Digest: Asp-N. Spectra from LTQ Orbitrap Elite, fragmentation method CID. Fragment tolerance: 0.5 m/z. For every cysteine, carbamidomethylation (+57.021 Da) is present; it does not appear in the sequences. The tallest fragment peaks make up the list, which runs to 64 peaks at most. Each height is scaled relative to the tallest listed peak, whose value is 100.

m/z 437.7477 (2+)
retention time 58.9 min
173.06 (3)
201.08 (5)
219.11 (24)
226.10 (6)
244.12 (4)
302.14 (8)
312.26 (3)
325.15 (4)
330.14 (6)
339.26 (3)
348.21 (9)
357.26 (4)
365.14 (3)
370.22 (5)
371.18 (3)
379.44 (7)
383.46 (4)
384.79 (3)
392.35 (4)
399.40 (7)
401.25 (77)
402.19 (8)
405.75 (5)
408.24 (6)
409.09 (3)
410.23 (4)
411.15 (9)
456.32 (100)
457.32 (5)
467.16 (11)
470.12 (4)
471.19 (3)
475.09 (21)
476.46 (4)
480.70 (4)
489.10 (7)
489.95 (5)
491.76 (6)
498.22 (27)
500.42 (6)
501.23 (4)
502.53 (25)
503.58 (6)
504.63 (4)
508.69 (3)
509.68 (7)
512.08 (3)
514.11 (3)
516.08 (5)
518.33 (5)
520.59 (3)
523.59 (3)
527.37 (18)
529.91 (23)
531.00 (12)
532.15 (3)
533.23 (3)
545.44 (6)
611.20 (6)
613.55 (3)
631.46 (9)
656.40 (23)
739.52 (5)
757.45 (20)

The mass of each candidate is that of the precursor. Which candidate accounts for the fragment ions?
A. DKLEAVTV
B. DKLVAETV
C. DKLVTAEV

Candidate B. b and y ions matched: 8 for A, 11 for B and 7 for C.

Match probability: 99%
Peak annotations: y2 at 219.11; y3 at 348.21; y5 at 518.33; y6 at 631.46; b2 at 244.12; b3 at 357.26; b4 at 456.32; b5 at 527.37; b6 at 656.40; b7 at 757.45; y4-H2O at 401.25; b2-H2O at 226.10; b3-H2O at 339.26; b7-H2O at 739.52; y4-H2O+i at 402.19; b4+i at 457.32